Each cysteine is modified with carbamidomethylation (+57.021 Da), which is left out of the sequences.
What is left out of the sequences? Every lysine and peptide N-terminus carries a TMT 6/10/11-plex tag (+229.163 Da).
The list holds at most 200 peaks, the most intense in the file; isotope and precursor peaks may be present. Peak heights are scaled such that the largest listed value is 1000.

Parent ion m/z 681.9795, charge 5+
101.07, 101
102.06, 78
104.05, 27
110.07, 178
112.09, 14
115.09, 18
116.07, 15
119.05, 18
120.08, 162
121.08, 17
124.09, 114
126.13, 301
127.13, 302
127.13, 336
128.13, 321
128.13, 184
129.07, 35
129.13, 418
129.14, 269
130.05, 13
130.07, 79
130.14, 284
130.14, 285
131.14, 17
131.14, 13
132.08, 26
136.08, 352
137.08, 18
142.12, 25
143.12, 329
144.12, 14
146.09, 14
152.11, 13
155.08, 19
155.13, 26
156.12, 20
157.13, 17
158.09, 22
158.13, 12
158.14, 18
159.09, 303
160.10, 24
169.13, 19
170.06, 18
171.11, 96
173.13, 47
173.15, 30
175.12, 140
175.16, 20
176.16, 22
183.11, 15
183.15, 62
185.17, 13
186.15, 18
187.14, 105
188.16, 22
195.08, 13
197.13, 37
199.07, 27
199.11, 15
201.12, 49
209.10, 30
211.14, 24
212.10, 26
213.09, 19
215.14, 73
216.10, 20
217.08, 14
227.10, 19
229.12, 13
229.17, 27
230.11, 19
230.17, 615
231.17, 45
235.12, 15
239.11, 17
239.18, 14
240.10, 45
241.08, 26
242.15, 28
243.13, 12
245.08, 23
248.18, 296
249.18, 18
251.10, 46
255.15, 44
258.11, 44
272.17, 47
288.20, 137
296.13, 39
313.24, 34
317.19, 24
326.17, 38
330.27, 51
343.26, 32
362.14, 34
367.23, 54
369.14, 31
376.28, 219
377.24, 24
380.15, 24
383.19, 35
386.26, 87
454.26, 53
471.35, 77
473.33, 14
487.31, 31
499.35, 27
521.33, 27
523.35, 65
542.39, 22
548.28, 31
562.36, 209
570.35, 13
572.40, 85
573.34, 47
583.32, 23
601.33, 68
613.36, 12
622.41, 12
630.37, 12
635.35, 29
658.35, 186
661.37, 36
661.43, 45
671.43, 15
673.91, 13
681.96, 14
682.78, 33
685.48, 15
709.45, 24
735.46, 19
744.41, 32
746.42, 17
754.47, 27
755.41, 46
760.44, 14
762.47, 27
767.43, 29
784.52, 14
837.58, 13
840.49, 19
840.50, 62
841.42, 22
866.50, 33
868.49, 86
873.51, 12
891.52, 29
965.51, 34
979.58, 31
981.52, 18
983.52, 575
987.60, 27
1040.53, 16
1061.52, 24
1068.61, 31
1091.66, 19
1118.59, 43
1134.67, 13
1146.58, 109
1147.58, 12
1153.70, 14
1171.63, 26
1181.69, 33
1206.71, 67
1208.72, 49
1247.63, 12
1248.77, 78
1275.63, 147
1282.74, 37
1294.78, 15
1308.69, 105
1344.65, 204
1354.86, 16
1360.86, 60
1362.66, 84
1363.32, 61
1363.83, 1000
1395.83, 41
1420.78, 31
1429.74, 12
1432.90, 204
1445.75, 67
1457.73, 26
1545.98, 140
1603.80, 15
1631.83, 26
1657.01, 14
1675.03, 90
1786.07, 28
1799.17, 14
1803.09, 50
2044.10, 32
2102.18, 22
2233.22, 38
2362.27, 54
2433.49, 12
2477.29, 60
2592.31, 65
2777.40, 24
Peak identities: 101.07 Q immonium | 102.06 E immonium | 110.07 H immonium | 120.08 F immonium | 121.08 F immonium 13C | 126.13 reporter | 127.13 reporter | 127.13 reporter | 128.13 reporter | 128.13 reporter | 129.13 reporter | 129.14 reporter | 130.14 reporter | 130.14 reporter | 131.14 reporter | 131.14 reporter | 136.08 Y immonium | 137.08 Y immonium 13C | 155.08 internal GP | 159.09 W immonium | 160.10 W immonium 13C | 173.13 internal SL-CO | 183.11 internal SL-H2O | 183.15 internal PL-CO | 199.07 internal ES-H2O | 201.12 internal SL | 211.14 internal PL | 215.14 internal EL-CO | 217.08 internal ES | 229.12 internal LD | 230.11 internal QE-CO | 230.17 tag ion | 231.17 tag ion 13C | 240.10 internal QE-H2O | 242.15 internal LQ | 243.13 internal EL | 258.11 internal QE | 326.17 internal PLD | 362.14 internal YES-H2O | 367.23 b1+ | 376.28 y1+ | 380.15 internal YES | 383.19 internal GPLD | 454.26 b2+ | 471.35 internal LK | 487.31 internal KE | 542.39 internal ALK | 562.36 y2+ | 573.34 a3+ | 583.32 b3-H2O+ | 601.33 b3+ | 658.35 b4+ | 661.43 y3+ | 671.43 internal ALKE | 755.41 b5+ | 762.47 y4+ | 840.50 a6+ | 868.49 b6+ | 873.51 y5-H2O+ | 891.52 y5+ | 965.51 b7-H2O+ | 983.52 b7+ | 1118.59 a8+ | 1146.58 b8+ | 1147.58 b8+ 13C | 1247.63 a9+ | 1248.77 y6+ | 1275.63 b9+ | 1344.65 b10-H2O+ | 1362.66 b10+ | 1432.90 y8+ | 1457.73 b11-H2O+ | 1545.98 y9+ | 1603.80 b12+ | 1657.01 y10-H2O+ | 1675.03 y10+ | 1786.07 y11-NH3+ | 1803.09 y11+
Peptide matches:
1) HSFGPLDYESLQQELALKETVWK [99%]
Error: +0.7 ppm | Matched intensity: 61% | Bonds covered: 20 of 22 | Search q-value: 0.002 | Organism: Homo sapiens | Order not fixed by the main ion series: L11-Q12, A16-L17

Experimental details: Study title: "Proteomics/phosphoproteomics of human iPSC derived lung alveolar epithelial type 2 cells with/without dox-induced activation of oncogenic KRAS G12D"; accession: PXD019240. The material is from Homo sapiens. Protein digestion was performed with trypsin. The instrument was Q Exactive HF-X. These are deconvoluted peaks, so an ion of higher charge, the precursor included, can appear at its 1+ m/z.